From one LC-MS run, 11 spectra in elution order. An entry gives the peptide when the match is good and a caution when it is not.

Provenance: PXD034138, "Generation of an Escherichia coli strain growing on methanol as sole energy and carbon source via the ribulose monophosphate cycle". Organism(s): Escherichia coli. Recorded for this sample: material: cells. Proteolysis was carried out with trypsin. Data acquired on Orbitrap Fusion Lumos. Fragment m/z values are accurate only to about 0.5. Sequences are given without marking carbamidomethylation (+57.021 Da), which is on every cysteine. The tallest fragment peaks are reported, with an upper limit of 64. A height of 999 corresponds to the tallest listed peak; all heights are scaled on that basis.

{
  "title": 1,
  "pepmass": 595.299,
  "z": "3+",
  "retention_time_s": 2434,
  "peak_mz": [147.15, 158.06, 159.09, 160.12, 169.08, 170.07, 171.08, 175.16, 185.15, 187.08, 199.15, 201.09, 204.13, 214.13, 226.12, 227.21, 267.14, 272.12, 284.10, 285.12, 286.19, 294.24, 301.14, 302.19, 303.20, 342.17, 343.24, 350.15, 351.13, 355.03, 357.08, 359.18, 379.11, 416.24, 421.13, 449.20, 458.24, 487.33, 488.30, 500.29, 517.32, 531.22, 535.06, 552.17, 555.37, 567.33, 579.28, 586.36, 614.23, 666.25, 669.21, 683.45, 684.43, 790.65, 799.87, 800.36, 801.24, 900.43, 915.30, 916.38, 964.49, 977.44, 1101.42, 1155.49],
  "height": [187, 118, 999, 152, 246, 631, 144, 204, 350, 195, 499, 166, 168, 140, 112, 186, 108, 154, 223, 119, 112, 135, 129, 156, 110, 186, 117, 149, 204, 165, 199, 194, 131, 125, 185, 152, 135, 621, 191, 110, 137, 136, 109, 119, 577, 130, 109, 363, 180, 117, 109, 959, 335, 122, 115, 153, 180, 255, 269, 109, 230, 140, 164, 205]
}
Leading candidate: WNNNRN(deam)GEDPVAIRK 0.70; or WNN(deam)NRNGEDPVAIRK 0.15; or WNNN(deam)RNGEDPVAIRK 0.10
Fragment matches for the leading candidate:
147.15: y1
159.09: imm W
267.14: y7(3+)
284.10: b2-NH3
301.14: b2
416.24: y3
487.33: y4
488.30: y4 M+1
586.36: y5
683.45: y6
684.43: y6 M+1
799.87: y14(2+)
800.36: b6
1101.42: b9

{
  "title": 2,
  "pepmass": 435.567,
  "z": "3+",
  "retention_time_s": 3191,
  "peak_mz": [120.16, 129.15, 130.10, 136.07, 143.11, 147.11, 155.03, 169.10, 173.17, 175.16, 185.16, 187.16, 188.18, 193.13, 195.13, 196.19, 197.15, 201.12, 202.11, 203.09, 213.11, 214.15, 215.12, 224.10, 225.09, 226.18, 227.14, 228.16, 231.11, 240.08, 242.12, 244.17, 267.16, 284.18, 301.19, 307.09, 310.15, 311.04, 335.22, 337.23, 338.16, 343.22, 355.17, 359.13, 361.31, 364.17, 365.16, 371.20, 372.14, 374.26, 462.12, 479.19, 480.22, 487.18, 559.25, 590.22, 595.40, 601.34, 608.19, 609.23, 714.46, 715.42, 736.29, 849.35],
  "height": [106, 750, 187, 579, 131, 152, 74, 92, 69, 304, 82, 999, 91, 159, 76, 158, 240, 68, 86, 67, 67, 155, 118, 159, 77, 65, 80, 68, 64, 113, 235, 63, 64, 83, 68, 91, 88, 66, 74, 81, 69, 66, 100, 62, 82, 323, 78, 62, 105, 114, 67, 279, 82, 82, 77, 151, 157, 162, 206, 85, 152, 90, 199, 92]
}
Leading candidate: TLQLIKEN(deam)GCK 0.98
Modified residues: deamidation on N8
Formula: C55H97N15O19S
Fragment matches:
129.15: y1-H2O
147.11: y1
187.16: a2
197.15: b2-H2O
307.09: y2
343.22: b3
364.17: y3
365.16: y3 M+1
479.19: y4
480.22: y4 M+1
590.22: y5-H2O
608.19: y5
609.23: y5 M+1
736.29: y6
849.35: y7

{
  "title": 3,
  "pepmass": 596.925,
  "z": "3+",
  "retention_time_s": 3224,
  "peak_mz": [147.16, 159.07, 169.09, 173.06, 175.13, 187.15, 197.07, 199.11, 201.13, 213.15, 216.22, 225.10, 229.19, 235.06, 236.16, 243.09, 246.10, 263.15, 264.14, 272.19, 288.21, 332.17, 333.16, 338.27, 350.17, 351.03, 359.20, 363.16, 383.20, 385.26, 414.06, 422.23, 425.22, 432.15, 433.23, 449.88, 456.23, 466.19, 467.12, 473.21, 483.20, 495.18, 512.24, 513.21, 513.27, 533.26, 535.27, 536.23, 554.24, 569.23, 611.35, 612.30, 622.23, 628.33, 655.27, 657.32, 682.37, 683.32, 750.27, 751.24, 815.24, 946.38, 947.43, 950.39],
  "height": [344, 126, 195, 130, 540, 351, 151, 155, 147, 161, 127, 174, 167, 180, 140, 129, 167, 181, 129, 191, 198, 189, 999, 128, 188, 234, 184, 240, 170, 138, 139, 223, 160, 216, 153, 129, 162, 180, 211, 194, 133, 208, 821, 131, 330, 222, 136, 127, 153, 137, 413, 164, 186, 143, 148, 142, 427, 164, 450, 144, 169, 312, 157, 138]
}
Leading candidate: N(deam)GDEHTCYEAVSHLR 0.98
Modified residues: deamidation on N1
Formula: C73H109N23O28S
Fragment matches:
173.06: b2
175.13: y1
213.15: y3(2+)
288.21: y2
425.22: y3
512.24: y4
513.21: y4 M+1
554.24: b5 or b9(2+)
611.35: y5
612.30: y5 M+1
655.27: b6
682.37: y6
683.32: y6 M+1
815.24: b7

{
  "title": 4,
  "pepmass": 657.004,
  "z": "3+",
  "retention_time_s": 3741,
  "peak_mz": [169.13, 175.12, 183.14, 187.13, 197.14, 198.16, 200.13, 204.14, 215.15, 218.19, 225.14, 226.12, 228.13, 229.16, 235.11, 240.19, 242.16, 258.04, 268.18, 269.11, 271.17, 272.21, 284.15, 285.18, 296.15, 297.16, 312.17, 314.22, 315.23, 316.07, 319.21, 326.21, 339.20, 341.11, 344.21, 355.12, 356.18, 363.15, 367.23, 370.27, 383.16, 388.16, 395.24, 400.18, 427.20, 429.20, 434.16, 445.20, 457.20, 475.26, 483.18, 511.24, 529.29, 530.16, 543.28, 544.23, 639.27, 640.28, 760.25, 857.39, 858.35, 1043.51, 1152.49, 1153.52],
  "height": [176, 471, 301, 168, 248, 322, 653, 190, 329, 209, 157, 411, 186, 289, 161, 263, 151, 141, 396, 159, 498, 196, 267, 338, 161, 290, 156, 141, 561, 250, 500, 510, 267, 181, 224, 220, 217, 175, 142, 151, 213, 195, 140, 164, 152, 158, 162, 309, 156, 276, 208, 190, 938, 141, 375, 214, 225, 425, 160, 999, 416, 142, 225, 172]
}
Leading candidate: (carb)-IKAAQYVASHPGEVCPAK 0.90
Modified residues: carbamylation on the N-terminus
Formula: C86H137N25O26S
Fragment matches:
200.13: y2-H2O
218.19: y2
268.18: b2-NH3
285.18: b2
297.16: y3-H2O
315.23: y3
339.20: b3-NH3
427.20: b4
429.20: y8(2+)
445.20: b8(2+)
457.20: y4-H2O
475.26: y4
760.25: y7
857.39: y8
858.35: y8 M+1
1152.49: y11
1153.52: y11 M+1

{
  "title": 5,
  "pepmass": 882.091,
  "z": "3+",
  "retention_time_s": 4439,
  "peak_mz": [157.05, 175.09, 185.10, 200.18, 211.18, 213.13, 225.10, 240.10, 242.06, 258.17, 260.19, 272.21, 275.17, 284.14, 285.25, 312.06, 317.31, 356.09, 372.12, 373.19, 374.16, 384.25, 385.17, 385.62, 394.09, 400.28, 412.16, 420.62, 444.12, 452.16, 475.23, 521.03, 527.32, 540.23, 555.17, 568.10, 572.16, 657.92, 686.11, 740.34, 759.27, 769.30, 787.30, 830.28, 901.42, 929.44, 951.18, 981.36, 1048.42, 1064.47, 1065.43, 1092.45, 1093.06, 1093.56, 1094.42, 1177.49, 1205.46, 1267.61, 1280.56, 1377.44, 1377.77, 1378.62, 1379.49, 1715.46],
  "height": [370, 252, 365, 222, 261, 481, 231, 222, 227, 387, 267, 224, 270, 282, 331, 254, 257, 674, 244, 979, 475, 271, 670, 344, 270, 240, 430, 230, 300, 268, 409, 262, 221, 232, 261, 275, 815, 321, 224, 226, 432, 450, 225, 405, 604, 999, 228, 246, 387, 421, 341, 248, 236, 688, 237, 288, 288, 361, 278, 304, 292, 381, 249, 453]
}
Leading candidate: RTDAQNTAAYIGN(deam)GDRAETYTGGLK 0.90
Modified residues: deamidation on N13
Formula: C110H174N34O42
Fragment matches:
240.10: b2-H2O
242.06: y2-H2O
258.17: b2
260.19: y2
317.31: y3
356.09: b3-NH3 or y4-H2O
373.19: b3
374.16: y4
394.09: b7(2+)
444.12: b4
475.23: y5
555.17: b5-NH3
572.16: b5
769.30: b7-H2O
787.30: b7
830.28: y24(3+)
901.42: a9
929.44: b9 or y18(2+)
1064.47: a10
1092.45: b10
1177.49: a11
1205.46: b11
1267.61: y12

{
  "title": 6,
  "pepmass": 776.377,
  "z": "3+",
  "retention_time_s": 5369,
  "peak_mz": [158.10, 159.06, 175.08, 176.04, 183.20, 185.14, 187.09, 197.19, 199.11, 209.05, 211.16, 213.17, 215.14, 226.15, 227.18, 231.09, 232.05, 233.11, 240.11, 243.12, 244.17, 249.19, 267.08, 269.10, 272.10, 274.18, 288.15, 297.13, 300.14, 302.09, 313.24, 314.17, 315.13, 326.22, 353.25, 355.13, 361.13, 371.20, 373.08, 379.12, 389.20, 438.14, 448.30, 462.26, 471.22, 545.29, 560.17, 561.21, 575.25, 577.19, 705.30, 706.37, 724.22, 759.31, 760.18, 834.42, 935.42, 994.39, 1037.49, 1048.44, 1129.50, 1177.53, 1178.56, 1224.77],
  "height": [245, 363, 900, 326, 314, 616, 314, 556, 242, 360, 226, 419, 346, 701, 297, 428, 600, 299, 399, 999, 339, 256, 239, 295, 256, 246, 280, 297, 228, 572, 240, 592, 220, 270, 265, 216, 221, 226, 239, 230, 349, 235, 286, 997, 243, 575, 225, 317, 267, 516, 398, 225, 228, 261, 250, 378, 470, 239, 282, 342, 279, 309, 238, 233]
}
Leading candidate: NQAFKN(deam)GEFIEITEKDTEGR 0.90
Modified residues: deamidation on N6
Formula: C100H155N27O37
Fragment matches:
158.10: y1-NH3
175.08: y1
215.14: a2
232.05: y2
243.12: b2
297.13: b3-NH3
314.17: b3
361.13: y3
462.26: y4
560.17: y5-NH3
577.19: y5
705.30: y6
706.37: y6 M+1
834.42: y7
935.42: y8
1037.49: b9
1048.44: y9 or b18(2+)
1177.53: y10
1178.56: y10 M+1

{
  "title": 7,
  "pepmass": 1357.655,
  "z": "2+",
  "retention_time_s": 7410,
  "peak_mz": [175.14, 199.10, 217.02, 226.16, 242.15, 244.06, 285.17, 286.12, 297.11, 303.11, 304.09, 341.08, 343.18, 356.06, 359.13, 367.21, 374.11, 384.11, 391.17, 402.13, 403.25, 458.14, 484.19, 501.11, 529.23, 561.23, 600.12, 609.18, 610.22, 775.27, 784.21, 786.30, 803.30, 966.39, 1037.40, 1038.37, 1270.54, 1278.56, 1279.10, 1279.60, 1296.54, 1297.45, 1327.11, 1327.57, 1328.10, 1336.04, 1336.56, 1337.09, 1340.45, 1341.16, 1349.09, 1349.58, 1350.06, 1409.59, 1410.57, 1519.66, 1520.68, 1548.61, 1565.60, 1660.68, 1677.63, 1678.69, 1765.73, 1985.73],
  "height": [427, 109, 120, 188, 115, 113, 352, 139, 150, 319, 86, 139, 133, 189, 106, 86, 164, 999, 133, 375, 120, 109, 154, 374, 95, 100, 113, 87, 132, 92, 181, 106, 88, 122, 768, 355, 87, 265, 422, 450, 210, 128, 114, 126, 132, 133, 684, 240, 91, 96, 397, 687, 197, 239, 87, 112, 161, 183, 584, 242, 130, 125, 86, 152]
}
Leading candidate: (carb)-DGSVVVLGYTDRIGSDAYNQGLSER 0.85
Modified residues: carbamylation on the N-terminus
Formula: C114H180N34O43
Fragment matches:
175.14: y1
285.17: b3-H2O
303.11: b3
374.11: a4 or y3-NH3
384.11: b4-H2O
391.17: y3
402.13: b4
403.25: b4 M+1
501.11: b5
561.23: y5
600.12: b6
786.30: y7-NH3
803.30: y7
966.39: y8
1037.40: y9
1038.37: y9 M+1
1279.10: y24(2+)
1296.54: y12
1297.45: y12 M+1
1349.09: precursor-H2O(2+)
1349.58: precursor-NH3(2+)
1409.59: y13
1410.57: y13 M+1
1548.61: y14-NH3
1565.60: y14
1660.68: b16-NH3
1677.63: b16
1678.69: b16 M+1

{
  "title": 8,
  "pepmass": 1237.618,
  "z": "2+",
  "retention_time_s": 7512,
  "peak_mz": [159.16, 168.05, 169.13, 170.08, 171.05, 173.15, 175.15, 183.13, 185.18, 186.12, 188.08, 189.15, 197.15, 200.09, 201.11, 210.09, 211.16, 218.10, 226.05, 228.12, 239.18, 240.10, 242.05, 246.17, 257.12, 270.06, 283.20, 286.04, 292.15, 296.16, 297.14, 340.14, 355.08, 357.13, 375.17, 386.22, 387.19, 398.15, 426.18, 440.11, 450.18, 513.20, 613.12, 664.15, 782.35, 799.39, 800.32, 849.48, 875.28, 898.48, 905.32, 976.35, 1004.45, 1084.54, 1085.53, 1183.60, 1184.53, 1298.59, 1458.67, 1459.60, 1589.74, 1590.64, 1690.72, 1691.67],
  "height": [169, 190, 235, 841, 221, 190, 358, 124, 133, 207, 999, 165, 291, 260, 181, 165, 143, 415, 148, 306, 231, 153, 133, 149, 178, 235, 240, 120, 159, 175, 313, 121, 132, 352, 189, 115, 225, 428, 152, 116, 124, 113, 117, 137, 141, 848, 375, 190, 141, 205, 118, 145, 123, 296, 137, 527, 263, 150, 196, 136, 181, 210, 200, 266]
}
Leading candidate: GKAEPGDKTMCDVWVPVVESLR picked at isotope +1 0.99
Modified residues: only the fixed ones
Formula: C107H173N29O34S2
Fragment matches:
159.16: imm W
168.05: b2-H2O
169.13: b2-NH3
175.15: y1
186.12: b2
239.18: b3-H2O
257.12: b3
270.06: y2-H2O
357.13: y3-H2O
375.17: y3
386.22: b4
782.35: y7-NH3
799.39: y7
800.32: y7 M+1
898.48: y8
1084.54: y9
1085.53: y9 M+1
1183.60: y10
1184.53: y10 M+1
1298.59: y11
1458.67: y12
1459.60: y12 M+1
1589.74: y13
1590.64: y13 M+1
1690.72: y14

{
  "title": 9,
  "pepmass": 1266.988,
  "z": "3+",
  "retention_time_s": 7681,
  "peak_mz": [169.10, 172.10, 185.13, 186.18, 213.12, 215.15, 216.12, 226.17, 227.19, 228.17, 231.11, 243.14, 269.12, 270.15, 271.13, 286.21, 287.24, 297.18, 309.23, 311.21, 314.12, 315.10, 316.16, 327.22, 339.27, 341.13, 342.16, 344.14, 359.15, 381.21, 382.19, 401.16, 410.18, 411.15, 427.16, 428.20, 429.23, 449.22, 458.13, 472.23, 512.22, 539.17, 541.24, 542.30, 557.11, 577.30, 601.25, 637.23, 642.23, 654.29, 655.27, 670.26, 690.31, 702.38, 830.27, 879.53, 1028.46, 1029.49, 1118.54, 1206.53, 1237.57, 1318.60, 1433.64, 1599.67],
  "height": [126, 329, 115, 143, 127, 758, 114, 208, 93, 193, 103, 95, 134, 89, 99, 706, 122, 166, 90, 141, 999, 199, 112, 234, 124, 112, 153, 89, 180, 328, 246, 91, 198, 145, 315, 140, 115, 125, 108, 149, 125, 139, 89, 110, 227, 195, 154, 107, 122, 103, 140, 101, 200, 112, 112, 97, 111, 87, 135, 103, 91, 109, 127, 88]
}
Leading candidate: (carb)-GNVINLSLGFSHPVDHQLPAGITAECPTQTEIVLK 0.40
Fragment matches:
215.15: b2
243.14: y2-NH3
286.21: a3
314.12: b3
341.13: y3-H2O
342.16: y3-NH3
359.15: y3
410.18: b4-NH3
427.16: b4
472.23: y4
541.24: b5
601.25: y5
637.23: b6-NH3
642.23: b12(2+)
654.29: b6
690.31: b13(2+) or b19(3+)
702.38: y6
1028.46: y9
1029.49: y9 M+1
1206.53: b23(2+)
1318.60: y24-H2O(2+)
1599.67: b30(2+)

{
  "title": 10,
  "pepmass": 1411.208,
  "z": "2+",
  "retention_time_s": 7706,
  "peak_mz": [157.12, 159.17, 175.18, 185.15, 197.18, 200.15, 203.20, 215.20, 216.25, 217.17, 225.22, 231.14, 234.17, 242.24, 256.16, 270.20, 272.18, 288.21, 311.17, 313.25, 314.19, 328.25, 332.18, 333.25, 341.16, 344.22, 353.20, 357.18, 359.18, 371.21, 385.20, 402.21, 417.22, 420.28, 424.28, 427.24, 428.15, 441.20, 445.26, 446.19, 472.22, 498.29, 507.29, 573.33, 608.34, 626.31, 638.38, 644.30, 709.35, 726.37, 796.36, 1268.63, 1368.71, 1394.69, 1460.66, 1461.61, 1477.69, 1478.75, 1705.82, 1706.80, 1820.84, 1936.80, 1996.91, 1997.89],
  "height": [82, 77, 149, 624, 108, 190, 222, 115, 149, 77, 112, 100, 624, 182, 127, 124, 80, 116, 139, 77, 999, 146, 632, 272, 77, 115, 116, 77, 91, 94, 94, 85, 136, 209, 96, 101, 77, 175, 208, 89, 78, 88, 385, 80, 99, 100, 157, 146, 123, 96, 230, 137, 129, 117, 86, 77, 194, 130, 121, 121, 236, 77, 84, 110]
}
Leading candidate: TTEIQAQLDDLDRLNNALSAMSSVSK picked at isotope +1 0.99
Modified residues: none
Formula: C116H198N34O45S
Fragment matches:
175.18: a2
185.15: b2-H2O
203.20: b2
216.25: y2-H2O
234.17: y2
314.19: b3-H2O
332.18: b3
333.25: y3
402.21: y4-H2O
417.22: a4
420.28: y4
427.24: b4-H2O
445.26: b4
507.29: y5
573.33: b5
626.31: b6-H2O
638.38: y6
644.30: b6
709.35: y7
796.36: y8
1477.69: y14
1478.75: y14 M+1
1705.82: y16
1706.80: y16 M+1
1820.84: y17

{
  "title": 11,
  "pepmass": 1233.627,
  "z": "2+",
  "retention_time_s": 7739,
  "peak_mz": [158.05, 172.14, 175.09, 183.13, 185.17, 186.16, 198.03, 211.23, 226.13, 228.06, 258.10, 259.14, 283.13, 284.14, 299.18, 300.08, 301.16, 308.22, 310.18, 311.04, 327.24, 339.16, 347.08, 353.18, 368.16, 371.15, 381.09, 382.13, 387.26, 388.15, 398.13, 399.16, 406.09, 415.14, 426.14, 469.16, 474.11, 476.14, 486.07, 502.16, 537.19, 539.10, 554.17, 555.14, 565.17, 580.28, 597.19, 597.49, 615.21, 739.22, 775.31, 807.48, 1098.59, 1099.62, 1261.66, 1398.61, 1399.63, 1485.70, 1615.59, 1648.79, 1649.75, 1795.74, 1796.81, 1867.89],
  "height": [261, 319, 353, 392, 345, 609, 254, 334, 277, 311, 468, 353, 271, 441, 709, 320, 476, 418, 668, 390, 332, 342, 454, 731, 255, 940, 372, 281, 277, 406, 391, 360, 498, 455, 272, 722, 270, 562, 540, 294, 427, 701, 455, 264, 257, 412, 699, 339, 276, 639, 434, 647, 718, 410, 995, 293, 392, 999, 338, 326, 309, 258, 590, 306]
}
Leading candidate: NGENALAFYSHYYQPLPLVLR picked at isotope +1 0.50; or NGEN(deam)ALAFYSHYYQPLPLVLR 0.35; or NGENALAFYSHYYQ(deam)PLPLVLR 0.05
Fragment matches for the leading candidate:
158.05: y1-NH3
172.14: b2
175.09: y1
283.13: b3-H2O
301.16: b3
387.26: y3
398.13: b4-NH3
415.14: b4
469.16: b5-NH3
486.07: b5
597.19: y5
807.48: y7
1098.59: y9
1099.62: y9 M+1
1261.66: y10
1398.61: y11
1485.70: y12
1648.79: y13
1649.75: y13 M+1
1795.74: y14